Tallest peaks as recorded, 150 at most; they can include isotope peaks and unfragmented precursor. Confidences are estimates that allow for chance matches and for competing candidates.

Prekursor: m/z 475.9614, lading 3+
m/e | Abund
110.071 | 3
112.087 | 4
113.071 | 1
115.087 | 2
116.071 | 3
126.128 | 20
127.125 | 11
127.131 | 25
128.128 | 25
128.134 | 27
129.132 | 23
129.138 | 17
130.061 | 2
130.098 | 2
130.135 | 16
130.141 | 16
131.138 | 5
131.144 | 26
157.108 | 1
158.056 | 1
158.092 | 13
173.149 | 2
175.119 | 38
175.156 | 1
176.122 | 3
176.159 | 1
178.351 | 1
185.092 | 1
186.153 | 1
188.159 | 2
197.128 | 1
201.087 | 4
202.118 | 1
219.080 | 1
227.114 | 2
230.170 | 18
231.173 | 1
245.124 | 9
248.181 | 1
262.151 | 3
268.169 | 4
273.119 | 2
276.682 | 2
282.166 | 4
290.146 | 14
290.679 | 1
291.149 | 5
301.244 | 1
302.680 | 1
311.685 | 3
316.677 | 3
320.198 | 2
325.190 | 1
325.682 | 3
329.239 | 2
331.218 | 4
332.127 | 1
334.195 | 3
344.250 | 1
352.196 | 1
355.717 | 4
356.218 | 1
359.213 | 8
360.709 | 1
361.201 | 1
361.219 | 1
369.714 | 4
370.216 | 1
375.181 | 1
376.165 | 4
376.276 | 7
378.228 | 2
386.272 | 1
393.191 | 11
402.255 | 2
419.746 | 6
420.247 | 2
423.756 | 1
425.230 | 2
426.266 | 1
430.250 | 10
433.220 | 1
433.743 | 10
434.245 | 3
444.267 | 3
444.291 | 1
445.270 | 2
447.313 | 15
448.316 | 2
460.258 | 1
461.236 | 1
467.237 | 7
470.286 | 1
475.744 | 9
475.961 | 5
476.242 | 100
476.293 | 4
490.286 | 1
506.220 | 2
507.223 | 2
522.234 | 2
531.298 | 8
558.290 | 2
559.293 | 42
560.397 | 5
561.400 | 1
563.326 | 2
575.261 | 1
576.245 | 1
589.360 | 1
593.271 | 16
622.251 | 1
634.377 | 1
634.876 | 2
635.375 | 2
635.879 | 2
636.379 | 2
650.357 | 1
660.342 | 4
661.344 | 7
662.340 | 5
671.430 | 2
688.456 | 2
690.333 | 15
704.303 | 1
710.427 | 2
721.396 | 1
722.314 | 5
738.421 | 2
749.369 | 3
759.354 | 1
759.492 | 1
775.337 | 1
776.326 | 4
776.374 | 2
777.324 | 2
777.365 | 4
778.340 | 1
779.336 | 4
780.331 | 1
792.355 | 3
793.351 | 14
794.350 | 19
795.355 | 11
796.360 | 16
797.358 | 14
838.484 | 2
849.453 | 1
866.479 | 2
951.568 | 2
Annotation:
376.28	y1 +K(tmt)
447.31	y2 +A
560.40	y3 +I
688.46	y4 +Q
759.49	y5 +A
386.27	b1 +(tmt)-R
290.68	b3++ +GH
334.20	b4++ +S
738.42	b5 +A
369.71	b5++
866.48	b6 +Q
433.74	b6++
490.29	b7++ +I
671.43	y4-NH3
426.27	b2-NH3
563.33	b3-NH3
282.17	b3-NH3++
650.36	b4-NH3
325.19	b4-H2O++
325.68	b4-NH3++
721.40	b5-NH3
360.71	b5-H2O++
361.20	b5-NH3++
849.45	b6-NH3
425.23	b6-NH3++
710.43	a5
838.48	a6
470.29	precursor-NH3+++
475.96	precursor+++
110.07	imm(H)
112.09	imm(R-NH3)
230.17	intact tag
126.13	tag reporter
127.13	tag reporter
127.13	tag reporter
128.13	tag reporter
128.13	tag reporter
129.13	tag reporter
129.14	tag reporter
130.14	tag reporter
130.14	tag reporter
131.14	tag reporter
131.14	tag reporter
231.17	intact tag isotope
370.22	b5++ isotope
434.25	b6++ isotope
448.32	y2 isotope
476.29	precursor+++ isotope
561.40	y3 isotope
Proposed peptides:
- (tmt)-RGHSAQIAK(tmt) [0.99]
Elemental formula: C56[13C]8H110N18[15N]2O16 | Precursor mass error: +0.4 ppm | Explained intensity: 38% | Bonds covered: 7 of 8 | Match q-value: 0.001 | Precursor neutral mass: 1424.862 Da | Stretches of unproven order: G2-H3

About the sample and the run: The study's record names Homo sapiens and Mus musculus. Conditions of this sample: material: patient-derived xenograft tumor; clinical group: ER-positive breast cancer; fraction: 04. Enzymatic digestion was performed using trypsin. Fragmentation by HCD; spectra measured on LTQ Orbitrap.